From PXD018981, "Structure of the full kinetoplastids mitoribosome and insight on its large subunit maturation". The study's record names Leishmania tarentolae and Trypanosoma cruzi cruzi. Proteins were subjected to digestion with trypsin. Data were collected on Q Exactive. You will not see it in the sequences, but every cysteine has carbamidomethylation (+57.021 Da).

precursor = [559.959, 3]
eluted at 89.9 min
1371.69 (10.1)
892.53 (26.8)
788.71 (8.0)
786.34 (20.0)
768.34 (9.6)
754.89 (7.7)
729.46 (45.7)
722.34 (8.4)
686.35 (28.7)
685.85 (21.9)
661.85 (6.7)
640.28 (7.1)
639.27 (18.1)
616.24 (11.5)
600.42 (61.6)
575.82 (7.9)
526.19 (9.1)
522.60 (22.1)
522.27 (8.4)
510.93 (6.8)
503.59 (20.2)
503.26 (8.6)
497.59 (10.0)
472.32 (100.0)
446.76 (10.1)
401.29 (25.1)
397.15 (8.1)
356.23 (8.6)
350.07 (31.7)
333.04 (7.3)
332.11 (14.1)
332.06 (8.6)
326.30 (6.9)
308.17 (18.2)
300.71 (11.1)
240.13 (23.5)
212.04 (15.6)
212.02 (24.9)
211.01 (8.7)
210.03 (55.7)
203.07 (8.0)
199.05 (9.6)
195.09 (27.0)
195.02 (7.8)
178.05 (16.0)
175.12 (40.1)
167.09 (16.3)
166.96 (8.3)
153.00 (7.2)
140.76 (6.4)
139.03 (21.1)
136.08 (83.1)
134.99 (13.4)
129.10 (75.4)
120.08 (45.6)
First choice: LGHSDEFYEKALLR
Assignment confidence: 0.99
Molecular formula: C76H116N20O23 | Bond coverage: 9 of 13 | Observed mass: 1676.855 Da | Order not fixed by the main ion series: L1-G2, S4-E6
Annotation: 175.12 -> y1; 401.29 -> y3; 472.32 -> y4; 600.42 -> y5; 300.71 -> y5++; 729.46 -> y6; 892.53 -> y7; 446.76 -> y7++; 685.85 -> y11++; 503.26 -> y12+++; 308.17 -> b3; 639.27 -> b6; 786.34 -> b7; 356.23 -> y6-H2O++; 575.82 -> y9-H2O++; 768.34 -> b7-H2O; 167.09 -> int(GH-CO); 195.09 -> int(GH); 203.07 -> int(SD); 332.11 -> int(SDE); 120.08 -> Imm-F; 136.08 -> Imm-Y; 686.35 -> y11++ iso1